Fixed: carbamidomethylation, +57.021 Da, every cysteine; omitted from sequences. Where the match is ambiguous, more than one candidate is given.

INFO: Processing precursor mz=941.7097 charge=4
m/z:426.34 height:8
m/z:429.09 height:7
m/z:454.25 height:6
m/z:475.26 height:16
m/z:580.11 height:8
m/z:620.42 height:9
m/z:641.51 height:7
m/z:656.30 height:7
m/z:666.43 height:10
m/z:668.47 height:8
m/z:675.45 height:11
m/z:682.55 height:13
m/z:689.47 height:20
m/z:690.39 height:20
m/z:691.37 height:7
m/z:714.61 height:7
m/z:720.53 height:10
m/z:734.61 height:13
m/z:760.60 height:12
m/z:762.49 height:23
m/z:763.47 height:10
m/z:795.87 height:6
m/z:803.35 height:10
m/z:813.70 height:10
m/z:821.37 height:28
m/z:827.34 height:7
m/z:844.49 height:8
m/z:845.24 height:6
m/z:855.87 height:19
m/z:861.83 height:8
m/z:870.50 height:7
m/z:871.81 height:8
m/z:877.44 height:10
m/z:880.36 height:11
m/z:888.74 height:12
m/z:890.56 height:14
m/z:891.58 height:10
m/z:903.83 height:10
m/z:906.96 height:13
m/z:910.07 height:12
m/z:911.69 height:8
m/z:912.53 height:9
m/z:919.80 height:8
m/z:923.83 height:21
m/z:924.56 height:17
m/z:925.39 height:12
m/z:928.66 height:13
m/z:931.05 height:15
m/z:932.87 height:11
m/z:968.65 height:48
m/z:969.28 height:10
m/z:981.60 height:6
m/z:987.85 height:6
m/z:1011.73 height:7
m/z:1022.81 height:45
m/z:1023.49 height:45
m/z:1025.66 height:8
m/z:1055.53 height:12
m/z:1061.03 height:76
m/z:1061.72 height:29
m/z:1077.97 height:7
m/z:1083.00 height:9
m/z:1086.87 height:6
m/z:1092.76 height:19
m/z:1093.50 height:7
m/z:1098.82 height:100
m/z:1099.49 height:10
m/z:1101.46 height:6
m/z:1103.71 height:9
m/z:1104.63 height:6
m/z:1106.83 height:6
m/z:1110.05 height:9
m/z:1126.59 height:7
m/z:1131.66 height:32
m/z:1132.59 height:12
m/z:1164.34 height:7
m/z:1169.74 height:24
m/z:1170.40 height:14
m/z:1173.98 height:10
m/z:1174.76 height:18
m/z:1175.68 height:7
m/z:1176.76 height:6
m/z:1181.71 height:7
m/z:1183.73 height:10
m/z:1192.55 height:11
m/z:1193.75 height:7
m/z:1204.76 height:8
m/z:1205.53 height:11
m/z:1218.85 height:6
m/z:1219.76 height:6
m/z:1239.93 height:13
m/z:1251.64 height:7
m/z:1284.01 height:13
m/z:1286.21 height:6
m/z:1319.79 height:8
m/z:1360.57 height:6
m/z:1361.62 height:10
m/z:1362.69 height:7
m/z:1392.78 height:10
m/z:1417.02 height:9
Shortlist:
#1 QENVLNYANEQLEEQNSK[Label:13C(6)15N(2)]GDNVVDINSYK[Label:13C(6)15N(2)]QEK[Label:13C(6)15N(2)]	firm, 99%
Formula: C139[13C]18H247N39[15N]6O61 | Calculated mass: 3762.8035 Da | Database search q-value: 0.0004 | Species: Staphylococcus aureus | Observed mass: 3762.810 Da
Annotated peaks: 454.25 b4-NH3+; 620.42 y10++; 821.37 y21+++; 912.53 y7+; 924.56 y16++; 968.65 y25+++; 981.60 y17++; 1022.81 y26+++; 1025.66 y8+; 1061.03 y27+++; 1099.49 b19++; 1110.05 y19++; 1131.66 y29+++; 1174.76 y20++; 1417.02 y24++

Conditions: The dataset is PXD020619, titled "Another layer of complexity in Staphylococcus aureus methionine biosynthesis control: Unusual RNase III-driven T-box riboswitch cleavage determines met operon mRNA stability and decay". Sampled organism(s): Staphylococcus aureus subsp. aureus str. Newman. Cleaved with trypsin. Precursor fragmentation: CID. Fragment tolerance: 0.5 m/z.